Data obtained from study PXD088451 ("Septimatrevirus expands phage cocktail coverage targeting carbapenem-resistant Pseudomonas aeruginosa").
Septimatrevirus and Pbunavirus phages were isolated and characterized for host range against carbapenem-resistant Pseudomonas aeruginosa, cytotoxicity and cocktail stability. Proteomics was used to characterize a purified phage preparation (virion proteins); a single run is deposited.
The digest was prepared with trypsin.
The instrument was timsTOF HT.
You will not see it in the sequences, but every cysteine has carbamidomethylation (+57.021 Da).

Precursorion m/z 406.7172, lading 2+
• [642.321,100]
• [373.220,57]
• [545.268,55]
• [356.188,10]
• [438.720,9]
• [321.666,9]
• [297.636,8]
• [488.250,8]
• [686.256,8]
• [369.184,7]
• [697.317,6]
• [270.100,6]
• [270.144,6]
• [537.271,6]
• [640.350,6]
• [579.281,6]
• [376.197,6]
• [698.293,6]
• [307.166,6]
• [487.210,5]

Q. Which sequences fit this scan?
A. {"GLPGDPTR": "99%"}

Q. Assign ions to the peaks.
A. {"y3": 373.22, "y4": 488.25, "y5": 545.27, "y6": 642.32, "y6++": 321.67, "b6": 537.27, "y3-NH3": 356.19}

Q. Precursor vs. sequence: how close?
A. The deviation from the calculated m/z of 406.7167 is +1.3 ppm.